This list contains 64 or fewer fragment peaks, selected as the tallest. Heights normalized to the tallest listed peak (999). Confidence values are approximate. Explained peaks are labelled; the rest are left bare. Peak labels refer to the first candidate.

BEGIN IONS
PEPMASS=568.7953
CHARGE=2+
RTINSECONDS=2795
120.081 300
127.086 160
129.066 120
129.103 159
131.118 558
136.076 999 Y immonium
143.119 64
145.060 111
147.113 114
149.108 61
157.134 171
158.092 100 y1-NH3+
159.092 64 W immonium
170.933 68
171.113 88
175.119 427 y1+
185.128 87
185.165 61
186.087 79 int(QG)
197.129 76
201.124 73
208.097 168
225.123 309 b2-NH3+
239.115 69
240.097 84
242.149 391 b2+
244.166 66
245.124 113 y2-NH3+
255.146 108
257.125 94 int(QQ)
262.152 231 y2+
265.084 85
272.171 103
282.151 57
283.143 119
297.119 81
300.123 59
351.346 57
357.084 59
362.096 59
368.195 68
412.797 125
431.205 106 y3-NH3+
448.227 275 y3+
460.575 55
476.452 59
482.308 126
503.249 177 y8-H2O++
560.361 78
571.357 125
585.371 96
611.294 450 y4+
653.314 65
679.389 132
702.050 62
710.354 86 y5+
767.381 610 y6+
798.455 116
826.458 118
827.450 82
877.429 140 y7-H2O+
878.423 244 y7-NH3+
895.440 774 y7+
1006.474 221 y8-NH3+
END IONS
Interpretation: LQQGVYWSR - 99%
Precursor error: -1.2 ppm | Intensity explained: 55% | Cleavages seen: 7 of 8 | From protein: Histidine biosynthesis trifunctional protein (PTSG_05145, F2UAM5) | Order not shown by the fragments: L1-Q2

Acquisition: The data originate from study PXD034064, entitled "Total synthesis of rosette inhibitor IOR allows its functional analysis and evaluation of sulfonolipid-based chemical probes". The proteins had been digested by trypsin.